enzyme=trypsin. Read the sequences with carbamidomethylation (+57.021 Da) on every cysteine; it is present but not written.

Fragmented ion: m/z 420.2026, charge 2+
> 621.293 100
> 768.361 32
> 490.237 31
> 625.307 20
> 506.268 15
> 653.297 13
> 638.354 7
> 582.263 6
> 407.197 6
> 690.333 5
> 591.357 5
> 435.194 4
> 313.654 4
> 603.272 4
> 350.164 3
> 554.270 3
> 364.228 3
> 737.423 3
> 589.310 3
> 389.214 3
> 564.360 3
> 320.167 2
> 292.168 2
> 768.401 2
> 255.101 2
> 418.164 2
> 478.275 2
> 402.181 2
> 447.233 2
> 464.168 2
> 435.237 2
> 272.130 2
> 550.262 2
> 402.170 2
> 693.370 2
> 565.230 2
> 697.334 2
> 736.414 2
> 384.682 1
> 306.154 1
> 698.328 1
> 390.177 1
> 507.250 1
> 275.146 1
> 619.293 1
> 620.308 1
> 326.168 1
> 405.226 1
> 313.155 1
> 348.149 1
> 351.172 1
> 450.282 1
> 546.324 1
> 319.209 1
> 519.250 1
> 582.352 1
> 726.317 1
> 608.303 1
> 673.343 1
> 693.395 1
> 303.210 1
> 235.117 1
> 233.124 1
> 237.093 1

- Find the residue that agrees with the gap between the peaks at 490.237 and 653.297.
  The peaks are 163.060 apart, matching tyrosine (Y) with residue mass 163.063.

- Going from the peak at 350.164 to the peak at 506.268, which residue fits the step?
  Gap of 156.104 observed, consistent with residue mass 156.101 for arginine (R).

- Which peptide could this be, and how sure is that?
  AFDRYPA, 99%

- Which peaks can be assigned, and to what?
  320.167: RY internal, 350.164: y(3), 384.682: y(6)²⁺, 435.194: DRY internal, 490.237: b(4), 506.268: y(4), 582.263: FDRY internal, 621.293: y(5), 625.307: a(5), 653.297: b(5), 768.361: y(6)

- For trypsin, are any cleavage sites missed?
  1, after R4.

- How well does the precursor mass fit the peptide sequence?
  By calculation the m/z is 420.2060, which means an error of -8.0 ppm.

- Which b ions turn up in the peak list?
  b4 and b5.